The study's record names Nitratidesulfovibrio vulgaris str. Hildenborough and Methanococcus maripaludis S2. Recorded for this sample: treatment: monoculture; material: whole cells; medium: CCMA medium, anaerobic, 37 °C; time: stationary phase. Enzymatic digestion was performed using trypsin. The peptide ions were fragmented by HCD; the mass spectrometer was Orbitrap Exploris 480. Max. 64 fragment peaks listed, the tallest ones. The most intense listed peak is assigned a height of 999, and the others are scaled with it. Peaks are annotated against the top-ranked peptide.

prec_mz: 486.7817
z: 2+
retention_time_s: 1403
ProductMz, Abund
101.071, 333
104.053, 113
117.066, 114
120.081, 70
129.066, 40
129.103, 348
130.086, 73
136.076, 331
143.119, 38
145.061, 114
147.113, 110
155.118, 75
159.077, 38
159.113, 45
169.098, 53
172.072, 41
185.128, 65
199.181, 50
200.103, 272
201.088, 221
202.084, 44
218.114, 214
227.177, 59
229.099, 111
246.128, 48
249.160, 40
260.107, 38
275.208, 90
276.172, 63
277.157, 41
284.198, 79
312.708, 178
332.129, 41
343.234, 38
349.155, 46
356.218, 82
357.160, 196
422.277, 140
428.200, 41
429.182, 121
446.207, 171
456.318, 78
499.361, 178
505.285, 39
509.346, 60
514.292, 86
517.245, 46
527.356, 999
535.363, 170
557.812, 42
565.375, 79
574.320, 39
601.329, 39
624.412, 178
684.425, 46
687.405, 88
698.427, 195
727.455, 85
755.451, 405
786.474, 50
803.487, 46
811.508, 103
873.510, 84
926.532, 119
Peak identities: y2 218.11 | y3 349.16 | y4 446.21 | y5 517.25 | b3 343.23 | b4 456.32 | b5 527.36 | b6 624.41 | b6²⁺ 312.71 | b7 755.45 | y2-H2O 200.10 | y2-NH3 201.09 | y3-NH3 332.13 | y4-H2O 428.20 | y4-NH3 429.18 | b5-H2O 509.35 | a5 499.36 | a7 727.46 | PMQ internal 357.16 | Imm-Q 101.07 | Imm-M 104.05
Candidate: KITLAPMQA
Probability correct: 99%
PTMs: none; Chemical formula: C43H77N11O12S; Calculated monoisotopic mass: 971.5474 Da; Error: +1.5 ppm; Cleavages seen: 5 of 8; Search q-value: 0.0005; Taxon: Methanococcus maripaludis; Order taken from the database: K1-T3, Q8-A9